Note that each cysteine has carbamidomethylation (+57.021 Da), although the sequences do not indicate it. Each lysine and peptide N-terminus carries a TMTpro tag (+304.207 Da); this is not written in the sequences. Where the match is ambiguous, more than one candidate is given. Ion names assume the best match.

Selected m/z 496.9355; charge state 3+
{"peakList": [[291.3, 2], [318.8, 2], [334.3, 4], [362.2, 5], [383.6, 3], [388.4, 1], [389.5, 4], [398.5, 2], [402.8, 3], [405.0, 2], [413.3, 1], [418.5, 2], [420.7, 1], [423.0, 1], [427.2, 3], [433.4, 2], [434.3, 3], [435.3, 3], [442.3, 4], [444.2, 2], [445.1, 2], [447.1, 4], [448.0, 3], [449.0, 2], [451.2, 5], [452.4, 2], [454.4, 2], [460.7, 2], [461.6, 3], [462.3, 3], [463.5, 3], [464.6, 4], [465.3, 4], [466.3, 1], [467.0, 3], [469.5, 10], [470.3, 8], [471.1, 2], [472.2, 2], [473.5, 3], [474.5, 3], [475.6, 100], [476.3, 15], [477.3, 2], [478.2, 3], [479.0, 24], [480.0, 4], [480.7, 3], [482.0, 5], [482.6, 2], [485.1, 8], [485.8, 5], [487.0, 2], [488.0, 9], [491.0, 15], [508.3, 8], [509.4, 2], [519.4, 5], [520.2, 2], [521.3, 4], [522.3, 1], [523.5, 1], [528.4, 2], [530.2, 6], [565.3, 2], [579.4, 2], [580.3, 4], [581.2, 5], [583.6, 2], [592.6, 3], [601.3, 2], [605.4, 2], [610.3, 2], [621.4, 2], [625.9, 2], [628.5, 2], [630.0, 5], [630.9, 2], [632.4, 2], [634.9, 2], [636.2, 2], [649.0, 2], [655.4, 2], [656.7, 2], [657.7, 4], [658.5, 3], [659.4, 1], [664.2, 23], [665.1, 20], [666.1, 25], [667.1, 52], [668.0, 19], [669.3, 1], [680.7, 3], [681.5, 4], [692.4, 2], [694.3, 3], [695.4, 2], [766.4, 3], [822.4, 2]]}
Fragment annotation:
y4	530.2
y5	667.1
b1	434.3
b2	581.2
b3	694.3
b4	822.4
precursor-H2O+++	491.0
y5 M+1	668.0
Best hit: EM(+15.99)LQHNQLR
Confidence: strong, 95%
Chemical formula: C56[13C]7H106N18[15N]2O19S
Calculated monoisotopic mass: 1487.7839 Da
Share of listed intensity explained: 19%
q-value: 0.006
Organism: Homo sapiens
Neutral mass: 1487.785 Da
Residues whose order the peaks leave open: N6-R9

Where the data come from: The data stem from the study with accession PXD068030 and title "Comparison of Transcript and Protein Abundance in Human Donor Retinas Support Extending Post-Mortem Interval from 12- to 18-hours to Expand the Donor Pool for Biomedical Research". organism=Homo sapiens. The enzyme used for digestion was trypsin. Spectra from Orbitrap Eclipse, fragmentation method CID. Fragments were measured at unit resolution, so match them within 0.5 m/z.